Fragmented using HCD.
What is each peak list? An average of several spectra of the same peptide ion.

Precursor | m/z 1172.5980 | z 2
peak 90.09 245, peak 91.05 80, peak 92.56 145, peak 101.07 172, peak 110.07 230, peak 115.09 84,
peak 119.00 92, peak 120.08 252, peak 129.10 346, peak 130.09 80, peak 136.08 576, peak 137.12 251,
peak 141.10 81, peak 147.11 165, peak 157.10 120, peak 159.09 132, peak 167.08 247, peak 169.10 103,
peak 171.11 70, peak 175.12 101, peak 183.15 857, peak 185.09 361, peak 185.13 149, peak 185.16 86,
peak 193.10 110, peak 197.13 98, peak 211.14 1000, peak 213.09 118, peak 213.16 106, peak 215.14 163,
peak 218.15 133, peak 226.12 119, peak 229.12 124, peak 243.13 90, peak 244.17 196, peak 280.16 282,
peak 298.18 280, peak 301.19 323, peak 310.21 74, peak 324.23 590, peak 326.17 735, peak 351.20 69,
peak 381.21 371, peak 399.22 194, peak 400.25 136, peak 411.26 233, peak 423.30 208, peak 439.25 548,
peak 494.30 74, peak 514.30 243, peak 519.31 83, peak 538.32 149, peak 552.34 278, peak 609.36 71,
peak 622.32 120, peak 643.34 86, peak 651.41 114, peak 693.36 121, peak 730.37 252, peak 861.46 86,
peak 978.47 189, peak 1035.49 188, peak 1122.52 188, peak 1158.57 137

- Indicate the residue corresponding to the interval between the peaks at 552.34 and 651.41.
  The observed gap, 99.07, agrees with the residue mass of valine (V), 99.07.

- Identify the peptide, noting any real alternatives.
  IDPIIVAQDGSLSGPGMACTTVAK (99%)

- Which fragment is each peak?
  326.17 b3, 324.23 int PII, 439.25 b4, 129.10 y1-H2O, 298.18 a3, 552.34 b5, 411.26 a4, 423.30 int PIIV, 978.47 y10, 1122.52 y12, 1035.49 y11, 101.07 immonium Q, 147.11 y1, 400.25 y4-H2O, 218.15 y2, 229.12 b2, 693.36 y7, 622.32 y6, 651.41 b6, 519.31 y5, 130.09 y1-NH3

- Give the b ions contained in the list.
  b2, b3, b4, b5 and b6.

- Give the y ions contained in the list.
  y1, y2, y5, y6, y7, y10, y11 and y12.

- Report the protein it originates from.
  Endolytic peptidoglycan transglycosylase RlpA (rlpA, P10100), residues 166 to 189.

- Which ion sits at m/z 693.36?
  The peak at m/z 693.36 belongs to y7, i.e. the last 7 residues (ACTTVAK), charge 1+.